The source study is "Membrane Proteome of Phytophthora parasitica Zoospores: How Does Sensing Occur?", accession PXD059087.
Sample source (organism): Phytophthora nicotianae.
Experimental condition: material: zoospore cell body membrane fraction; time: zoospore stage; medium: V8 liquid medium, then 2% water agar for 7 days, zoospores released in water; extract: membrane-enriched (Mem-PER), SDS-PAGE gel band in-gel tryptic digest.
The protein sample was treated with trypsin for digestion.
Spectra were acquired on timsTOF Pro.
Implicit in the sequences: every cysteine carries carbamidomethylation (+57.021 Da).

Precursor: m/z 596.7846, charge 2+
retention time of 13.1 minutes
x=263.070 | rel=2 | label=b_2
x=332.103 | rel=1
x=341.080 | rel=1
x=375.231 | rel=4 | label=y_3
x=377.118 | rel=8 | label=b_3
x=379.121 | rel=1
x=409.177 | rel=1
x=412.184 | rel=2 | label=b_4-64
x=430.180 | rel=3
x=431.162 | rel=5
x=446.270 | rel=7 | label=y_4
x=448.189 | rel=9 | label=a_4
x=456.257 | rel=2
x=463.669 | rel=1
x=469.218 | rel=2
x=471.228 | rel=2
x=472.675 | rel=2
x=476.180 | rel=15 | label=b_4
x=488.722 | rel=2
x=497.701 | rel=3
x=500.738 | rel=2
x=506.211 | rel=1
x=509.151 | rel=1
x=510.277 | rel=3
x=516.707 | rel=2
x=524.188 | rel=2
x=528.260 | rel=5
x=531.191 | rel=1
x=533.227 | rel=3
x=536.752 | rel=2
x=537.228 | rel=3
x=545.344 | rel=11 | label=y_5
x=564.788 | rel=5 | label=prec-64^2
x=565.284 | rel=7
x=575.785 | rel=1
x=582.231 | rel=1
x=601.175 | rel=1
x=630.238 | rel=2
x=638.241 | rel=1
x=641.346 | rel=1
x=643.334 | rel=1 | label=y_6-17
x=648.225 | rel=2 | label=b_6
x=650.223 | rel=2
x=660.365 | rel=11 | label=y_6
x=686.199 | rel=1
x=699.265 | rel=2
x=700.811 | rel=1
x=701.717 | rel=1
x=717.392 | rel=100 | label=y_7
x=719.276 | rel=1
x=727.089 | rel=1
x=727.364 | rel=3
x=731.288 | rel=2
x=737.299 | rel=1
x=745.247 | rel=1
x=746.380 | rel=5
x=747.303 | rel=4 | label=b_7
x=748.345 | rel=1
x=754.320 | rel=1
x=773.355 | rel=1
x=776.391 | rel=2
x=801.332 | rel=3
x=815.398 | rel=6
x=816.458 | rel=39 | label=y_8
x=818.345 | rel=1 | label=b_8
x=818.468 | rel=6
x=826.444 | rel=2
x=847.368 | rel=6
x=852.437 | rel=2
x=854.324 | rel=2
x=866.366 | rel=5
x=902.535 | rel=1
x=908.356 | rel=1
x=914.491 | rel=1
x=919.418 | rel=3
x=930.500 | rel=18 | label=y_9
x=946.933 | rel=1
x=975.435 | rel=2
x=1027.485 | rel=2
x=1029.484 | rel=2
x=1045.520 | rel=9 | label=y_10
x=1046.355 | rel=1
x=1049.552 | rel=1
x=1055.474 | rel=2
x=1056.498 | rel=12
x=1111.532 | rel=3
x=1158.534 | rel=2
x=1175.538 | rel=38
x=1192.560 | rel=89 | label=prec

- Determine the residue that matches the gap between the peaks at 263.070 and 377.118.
  That is a gap of 114.048, so it matches asparagine (N) (residue mass 114.043).

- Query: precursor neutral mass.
  With 1.00728 as the proton mass, (m/z − 1.00728) × 2 = 1191.555 Da.

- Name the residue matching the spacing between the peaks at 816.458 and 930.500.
  With a residue mass of 114.043, asparagine (N) matches the gap of 114.042.

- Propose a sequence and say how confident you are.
    M[Oxidation]DNVGDVAVTR: 99%